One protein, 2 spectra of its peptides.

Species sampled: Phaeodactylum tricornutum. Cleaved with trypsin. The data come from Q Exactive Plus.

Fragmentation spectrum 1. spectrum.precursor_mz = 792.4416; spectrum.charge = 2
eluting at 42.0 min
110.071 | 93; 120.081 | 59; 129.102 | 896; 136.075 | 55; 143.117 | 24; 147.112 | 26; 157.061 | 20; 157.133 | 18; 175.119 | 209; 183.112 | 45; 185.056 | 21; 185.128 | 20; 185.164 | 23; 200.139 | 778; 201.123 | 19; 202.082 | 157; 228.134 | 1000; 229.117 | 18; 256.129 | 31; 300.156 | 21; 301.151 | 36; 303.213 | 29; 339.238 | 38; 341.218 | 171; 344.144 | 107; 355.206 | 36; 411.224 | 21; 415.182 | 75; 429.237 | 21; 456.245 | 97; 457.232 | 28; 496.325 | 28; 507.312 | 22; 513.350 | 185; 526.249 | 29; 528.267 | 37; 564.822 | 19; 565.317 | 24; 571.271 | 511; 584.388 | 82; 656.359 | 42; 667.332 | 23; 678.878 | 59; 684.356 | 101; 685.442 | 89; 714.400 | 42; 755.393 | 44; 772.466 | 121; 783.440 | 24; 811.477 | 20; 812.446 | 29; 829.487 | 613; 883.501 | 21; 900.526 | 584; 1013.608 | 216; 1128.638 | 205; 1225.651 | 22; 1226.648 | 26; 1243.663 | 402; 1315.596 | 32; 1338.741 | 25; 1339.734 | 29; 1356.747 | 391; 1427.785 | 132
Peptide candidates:
1. [+57.0215]-VALDDLAGSTAPLKR, 0.85
What each peak is: y1 (175.119), y2 (303.213), y4 (513.350), y5 (584.388), y7 (772.466), y8 (829.487), y9 (900.526), y10 (1013.608), y10^2 (507.312), y11 (1128.638), y11^2 (564.822), y12 (1243.663), y13 (1356.747), y13^2 (678.878), y14 (1427.785), y14^2 (714.400), b2 (228.134), b3 (341.218), b4 (456.245), b5 (571.271), b6 (684.356), b7 (755.393), y4-NH3 (496.325), y8-H2O (811.477), y9-NH3 (883.501), y12-H2O (1225.651), y13-H2O (1338.741), a1 (129.102), a2 (200.139), a6 (656.359), prec-H2O^2 (783.440), int AL-CO (157.133), int AL (185.128), int LD-CO (201.123), int LD (229.117), int ALD (300.156), int PLK (339.238), int LDD (344.144), int ALDD (415.182), int LDDL (457.232), y12-H2O iso1 (1226.648), y13-H2O iso1 (1339.734)

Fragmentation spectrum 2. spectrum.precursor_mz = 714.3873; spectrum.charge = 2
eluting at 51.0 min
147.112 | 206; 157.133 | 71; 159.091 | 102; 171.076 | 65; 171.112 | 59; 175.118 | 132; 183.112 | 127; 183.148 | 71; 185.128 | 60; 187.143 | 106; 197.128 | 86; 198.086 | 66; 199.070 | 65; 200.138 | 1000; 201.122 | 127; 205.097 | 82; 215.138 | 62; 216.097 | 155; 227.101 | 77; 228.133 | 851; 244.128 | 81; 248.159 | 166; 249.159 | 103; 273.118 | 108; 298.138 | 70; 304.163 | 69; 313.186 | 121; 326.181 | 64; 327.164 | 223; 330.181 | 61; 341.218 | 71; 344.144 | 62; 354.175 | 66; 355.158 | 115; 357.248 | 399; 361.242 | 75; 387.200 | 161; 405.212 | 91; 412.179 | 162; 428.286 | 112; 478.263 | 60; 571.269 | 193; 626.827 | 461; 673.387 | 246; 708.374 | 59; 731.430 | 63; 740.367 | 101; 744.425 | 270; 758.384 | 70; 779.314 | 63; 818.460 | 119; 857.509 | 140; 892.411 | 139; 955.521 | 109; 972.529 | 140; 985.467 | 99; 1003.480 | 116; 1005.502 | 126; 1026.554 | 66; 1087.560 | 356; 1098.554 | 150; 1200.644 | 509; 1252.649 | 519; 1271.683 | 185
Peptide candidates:
1. [+57.0215]-VALDDLAGSTAPLK, 0.85
What each peak is: y1 (147.112), y3 (357.248), y4 (428.286), y7 (673.387), y8 (744.425), y9 (857.509), y10 (972.529), y11 (1087.560), y12 (1200.644), y13 (1271.683), b2 (228.133), b3 (341.218), b5 (571.269), y10-NH3 (955.521), y10-NH3^2 (478.263), a2 (200.138), int AL-CO (157.133), int AL (185.128), int AGS-H2O (198.086), int AGS (216.097), int LDD (344.144)

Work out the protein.
Uncharacterized protein (PTTT1_LOCUS52891, A0A8J9XAA0).

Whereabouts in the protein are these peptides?
VALDDLAGSTAPLK (8-21), VALDDLAGSTAPLKR (8-22).

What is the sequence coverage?
A total of 15 of 95 residues (16%).